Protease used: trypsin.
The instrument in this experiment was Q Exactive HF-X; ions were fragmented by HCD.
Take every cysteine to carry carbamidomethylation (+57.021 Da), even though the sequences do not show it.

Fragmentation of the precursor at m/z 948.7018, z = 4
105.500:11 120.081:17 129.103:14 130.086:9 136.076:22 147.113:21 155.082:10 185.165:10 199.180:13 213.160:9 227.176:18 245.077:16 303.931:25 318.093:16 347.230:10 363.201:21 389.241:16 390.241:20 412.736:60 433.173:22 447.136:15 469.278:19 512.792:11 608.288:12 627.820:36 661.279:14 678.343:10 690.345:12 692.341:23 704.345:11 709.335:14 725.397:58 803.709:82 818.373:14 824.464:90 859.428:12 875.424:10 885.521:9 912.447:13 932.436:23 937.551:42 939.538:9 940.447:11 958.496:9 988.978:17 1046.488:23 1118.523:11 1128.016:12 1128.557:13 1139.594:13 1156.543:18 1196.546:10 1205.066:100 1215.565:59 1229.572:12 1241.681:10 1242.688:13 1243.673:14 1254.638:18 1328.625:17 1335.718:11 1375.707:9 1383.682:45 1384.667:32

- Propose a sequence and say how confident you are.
  PTRSPSVVISDDEPGYDLDLFCIPNHYAEDLEK (confidence 99%)

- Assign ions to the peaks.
  120.08 is imm. F | 129.10 is y(1)-H2O+ | 130.09 is y(1)-NH3+ | 136.08 is imm. Y | 147.11 is y(1)+ | 155.08 is internal PG | 185.17 is internal VI-CO | 213.16 is internal VI | 245.08 is internal DE | 318.09 is internal SDD | 363.20 is b(7)++ | 389.24 is y(3)+ | 412.74 is b(8)++ | 433.17 is internal PGYD | 447.14 is internal SDDE | 469.28 is b(9)++ | 512.79 is b(10)++ | 608.29 is y(10)++ | 627.82 is b(12)++ | 661.28 is internal PGYDLD | 692.34 is b(13)++ | 704.35 is y(6)+ | 725.40 is b(7)+ | 803.71 is y(20)+++ | 818.37 is y(13)++ | 824.46 is b(8)+ | 932.44 is y(15)++ | 937.55 is b(9)+ | 988.98 is y(16)++ | 1046.49 is y(17)++ | 1118.52 is y(9)+ | 1128.02 is y(18)++ | 1139.59 is b(11)+ | 1156.54 is y(19)++ | 1196.55 is y(20)-NH3++ | 1205.07 is y(20)++ | 1215.57 is y(10)+ | 1254.64 is b(12)+ | 1383.68 is b(13)+

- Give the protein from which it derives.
  Hypoxanthine-guanine phosphoribosyltransferase (Hprt1, P00493), residues 2 to 34.